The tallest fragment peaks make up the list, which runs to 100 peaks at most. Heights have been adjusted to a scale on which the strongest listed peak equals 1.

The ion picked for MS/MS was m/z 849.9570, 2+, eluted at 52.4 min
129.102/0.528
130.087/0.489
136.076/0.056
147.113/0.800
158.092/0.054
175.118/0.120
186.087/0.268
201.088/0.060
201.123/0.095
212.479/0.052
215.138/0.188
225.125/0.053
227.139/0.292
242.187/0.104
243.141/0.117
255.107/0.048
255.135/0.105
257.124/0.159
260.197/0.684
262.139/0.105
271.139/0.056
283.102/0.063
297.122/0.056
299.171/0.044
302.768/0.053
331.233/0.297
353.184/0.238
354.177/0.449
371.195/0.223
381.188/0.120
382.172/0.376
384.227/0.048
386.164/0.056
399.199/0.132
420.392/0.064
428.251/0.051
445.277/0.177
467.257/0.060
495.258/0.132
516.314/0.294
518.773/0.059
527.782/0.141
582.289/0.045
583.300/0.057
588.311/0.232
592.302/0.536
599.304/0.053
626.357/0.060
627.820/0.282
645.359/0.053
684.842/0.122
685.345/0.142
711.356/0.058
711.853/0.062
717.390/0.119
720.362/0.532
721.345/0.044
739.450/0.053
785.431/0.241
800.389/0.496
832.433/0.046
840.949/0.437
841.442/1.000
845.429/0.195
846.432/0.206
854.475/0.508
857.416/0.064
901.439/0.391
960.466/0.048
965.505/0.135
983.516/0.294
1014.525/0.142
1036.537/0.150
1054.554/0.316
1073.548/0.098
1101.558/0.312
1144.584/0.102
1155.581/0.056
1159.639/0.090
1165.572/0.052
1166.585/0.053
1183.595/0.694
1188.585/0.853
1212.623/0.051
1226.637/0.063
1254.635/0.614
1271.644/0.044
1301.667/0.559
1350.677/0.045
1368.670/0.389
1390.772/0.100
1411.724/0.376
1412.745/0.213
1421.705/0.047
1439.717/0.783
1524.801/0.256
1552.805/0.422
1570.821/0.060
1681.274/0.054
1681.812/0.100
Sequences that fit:
1) ELQVRLDEAEANALK 99%
PTMs: none
Calculated mass: 1697.8948 Da
Precursor error: +2.7 ppm
Intensity explained: 66%
Backbone bonds with an ion: 12 of 14
Measured neutral mass: 1697.899 Da
Residues whose order the peaks leave open: L2-Q3, V4-R5
Annotation: 841.442 -> parent-NH3++; 147.113 -> y1; 1439.717 -> b13; 1183.595 -> b10; 260.197 -> y2; 1254.635 -> b11; 592.302 -> b10++; 720.362 -> b13++; 129.102 -> y1-H2O; 854.475 -> b7; 130.087 -> y1-NH3; 840.949 -> parent-H2O++; 1552.805 -> b14; 1368.670 -> b12; 1411.724 -> a13; 1054.554 -> b9; 331.233 -> y3; 983.516 -> b8; 516.314 -> y5; 627.820 -> b11++; 1524.801 -> a14; 785.431 -> y14++; 353.184 -> b3-H2O; 371.195 -> b3; 846.432 -> y8 13C; 845.429 -> y8; 215.138 -> a2; 445.277 -> y4; 257.124 -> int. ANA; 1036.537 -> b9-H2O; 685.345 -> b12++ 13C; 527.782 -> b9++; 965.505 -> b8-H2O; 684.842 -> b12++; 242.187 -> y2-H2O; 1073.548 -> y10; 1226.637 -> a11; 711.853 -> b13-NH3++; 626.357 -> b5; 201.088 -> int. EA; 518.773 -> b9-H2O++; 711.356 -> b13-H2O++; 583.300 -> b10-H2O++; 386.164 -> int. AEAN; 1166.585 -> b10-H2O 13C; 739.450 -> b6; 225.125 -> b2-H2O; 645.359 -> y6; 1165.572 -> b10-H2O; 1212.623 -> y11-NH3; 428.251 -> y4-NH3; 960.466 -> y9; 1421.705 -> b13-H2O; 1350.677 -> b12-H2O; 299.171 -> int. NAL
Another precursor seems to contribute: QGGGVISSITPDENLGR, 2+, precursor 850.44. Ions: 175.118 -> y1; 186.087 -> b2; 399.199 -> b5; 588.311 -> y5; 800.389 -> y7; 901.439 -> y8; 1014.525 -> y9; 1101.558 -> y10; 1188.585 -> y11; 1301.667 -> y12

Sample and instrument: Species of origin: Drosophila melanogaster. Recorded for this sample: material: flight muscle. Enzymatic digestion was performed using trypsin. Fragment spectra were generated by HCD and measured on Q Exactive HF.